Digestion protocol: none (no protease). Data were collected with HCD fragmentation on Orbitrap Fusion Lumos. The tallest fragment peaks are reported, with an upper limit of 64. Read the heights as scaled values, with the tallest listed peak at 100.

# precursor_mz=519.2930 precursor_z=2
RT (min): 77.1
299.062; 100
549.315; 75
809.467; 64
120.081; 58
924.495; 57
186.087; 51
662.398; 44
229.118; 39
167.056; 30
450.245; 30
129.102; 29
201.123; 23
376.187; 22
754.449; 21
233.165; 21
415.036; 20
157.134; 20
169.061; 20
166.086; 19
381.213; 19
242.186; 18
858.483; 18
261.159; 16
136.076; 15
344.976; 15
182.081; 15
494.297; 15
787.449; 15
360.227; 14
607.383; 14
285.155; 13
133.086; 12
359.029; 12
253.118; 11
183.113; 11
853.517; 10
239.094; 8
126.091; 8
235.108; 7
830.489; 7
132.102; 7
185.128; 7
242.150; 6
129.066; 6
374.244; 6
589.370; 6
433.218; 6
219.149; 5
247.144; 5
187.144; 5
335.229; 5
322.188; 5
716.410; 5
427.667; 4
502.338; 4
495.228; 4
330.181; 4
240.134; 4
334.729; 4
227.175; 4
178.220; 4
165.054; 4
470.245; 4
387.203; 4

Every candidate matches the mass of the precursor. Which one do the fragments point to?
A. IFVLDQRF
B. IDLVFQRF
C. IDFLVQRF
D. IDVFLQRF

C, namely IDFLVQRF.

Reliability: 99%
Peak identities:
166.086,y1
322.188,y2
450.245,y3
549.315,y4
662.398,y5
809.467,y6
924.495,y7
229.118,b2
376.187,b3
433.218,y3-NH3
201.123,a2
360.227,int(FLV)
120.081,immonium F
Another precursor seems to contribute: GQVFLLKSF, charge 2, m/z 519.80; its peaks: b2 186.087, y2 253.118, b3 285.155, y3 381.213, y4 494.297, y5 607.383, y6 754.449, y7 853.517